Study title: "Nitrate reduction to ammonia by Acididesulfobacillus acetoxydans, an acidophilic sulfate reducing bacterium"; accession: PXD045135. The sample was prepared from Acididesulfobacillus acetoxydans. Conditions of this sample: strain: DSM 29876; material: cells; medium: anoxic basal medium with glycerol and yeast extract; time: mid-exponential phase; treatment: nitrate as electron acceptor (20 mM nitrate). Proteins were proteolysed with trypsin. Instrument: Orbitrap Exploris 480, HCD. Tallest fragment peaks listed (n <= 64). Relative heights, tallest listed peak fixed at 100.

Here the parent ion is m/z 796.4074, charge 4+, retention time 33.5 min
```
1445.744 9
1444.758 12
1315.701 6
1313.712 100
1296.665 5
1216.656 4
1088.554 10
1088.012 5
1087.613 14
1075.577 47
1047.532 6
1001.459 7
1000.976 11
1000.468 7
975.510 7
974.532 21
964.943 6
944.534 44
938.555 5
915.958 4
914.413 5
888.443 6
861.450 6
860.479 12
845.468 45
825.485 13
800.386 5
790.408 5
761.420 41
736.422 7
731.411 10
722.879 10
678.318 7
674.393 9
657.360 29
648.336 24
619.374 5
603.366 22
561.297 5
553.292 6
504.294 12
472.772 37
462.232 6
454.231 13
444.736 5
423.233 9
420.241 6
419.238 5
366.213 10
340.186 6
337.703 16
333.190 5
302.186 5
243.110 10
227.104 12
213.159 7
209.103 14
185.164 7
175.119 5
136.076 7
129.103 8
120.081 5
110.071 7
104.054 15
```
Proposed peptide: LVLRDIDISSAAGWSPHDYPTPLMAGTGNK
Assignment confidence: 0.60
Close rivals: something unlisted 0.40
Annotated peaks: 104.054: imm(M) | 825.485: b7 | 504.294: b9-H2O++ | 1000.976: y19++ isotope | 1088.554: b20-H2O++ | 129.103: y1-H2O | 185.164: a2 | 136.076: imm(Y) | 213.159: b2 | 678.318: y7 | 1000.468: y19++ | 110.071: imm(H) | 964.943: y18++ | 444.736: y9++ | 938.555: b8
Likely interfering peptide: HAPVVVAGNVMPELNVLSVESAR (3+, m/z 796.77): 175.119: y1 | 209.103: b2 | 462.232: y4 | 561.297: y5 | 674.393: b7 | 731.411: b8 | 860.479: y8 | 1087.613: y10 | 1216.656: y11